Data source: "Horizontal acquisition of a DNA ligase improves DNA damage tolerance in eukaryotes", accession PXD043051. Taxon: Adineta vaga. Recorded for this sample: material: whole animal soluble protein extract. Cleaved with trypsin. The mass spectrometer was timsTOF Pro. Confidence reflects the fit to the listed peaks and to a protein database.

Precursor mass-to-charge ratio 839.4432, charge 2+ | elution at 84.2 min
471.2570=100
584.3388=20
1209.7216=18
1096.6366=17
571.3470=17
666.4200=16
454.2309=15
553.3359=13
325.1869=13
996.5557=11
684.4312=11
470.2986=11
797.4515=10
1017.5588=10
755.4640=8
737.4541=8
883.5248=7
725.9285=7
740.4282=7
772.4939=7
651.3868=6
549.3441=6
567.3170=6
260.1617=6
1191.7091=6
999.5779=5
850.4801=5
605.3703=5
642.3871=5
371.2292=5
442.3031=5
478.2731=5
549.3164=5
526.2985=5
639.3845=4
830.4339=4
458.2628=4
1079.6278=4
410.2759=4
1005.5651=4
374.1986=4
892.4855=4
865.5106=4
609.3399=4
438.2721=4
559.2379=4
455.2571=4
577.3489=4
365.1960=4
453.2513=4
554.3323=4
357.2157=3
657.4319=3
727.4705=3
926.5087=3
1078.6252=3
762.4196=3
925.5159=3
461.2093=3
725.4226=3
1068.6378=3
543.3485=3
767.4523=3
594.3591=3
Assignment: DLMTSLTNNVELVTK - possible
Precursor neutral mass: 1676.872 Da
Ions assigned:
471.2570=100 "none"
584.3388=20 "none"
1209.7216=18 "none"
1096.6366=17 "none"
571.3470=17 "y5-H2O"
666.4200=16 "none"
454.2309=15 "none"
553.3359=13 "none"
325.1869=13 "none"
996.5557=11 "none"
684.4312=11 "none"
470.2986=11 "none"
797.4515=10 "none"
1017.5588=10 "y9"
755.4640=8 "none"
737.4541=8 "none"
883.5248=7 "none"
725.9285=7 "none"
740.4282=7 "none"
772.4939=7 "none"
651.3868=6 "none"
549.3441=6 "none"
567.3170=6 "none"
260.1617=6 "none"
1191.7091=6 "none"
999.5779=5 "none"
850.4801=5 "none"
605.3703=5 "none"
642.3871=5 "none"
371.2292=5 "none"
442.3031=5 "y4-H2O"
478.2731=5 "none"
549.3164=5 "none"
526.2985=5 "none"
639.3845=4 "none"
830.4339=4 "prec-H2O++"
458.2628=4 "none"
1079.6278=4 "none"
410.2759=4 "none"
1005.5651=4 "none"
374.1986=4 "none"
892.4855=4 "none"
865.5106=4 "none"
609.3399=4 "y11++"
438.2721=4 "none"
559.2379=4 "none"
455.2571=4 "none"
577.3489=4 "none"
365.1960=4 "none"
453.2513=4 "none"
554.3323=4 "none"
357.2157=3 "none"
657.4319=3 "none"
727.4705=3 "none"
926.5087=3 "none"
1078.6252=3 "none"
762.4196=3 "none"
925.5159=3 "none"
461.2093=3 "b4"
725.4226=3 "none"
1068.6378=3 "none"
543.3485=3 "none"
767.4523=3 "none"
594.3591=3 "none"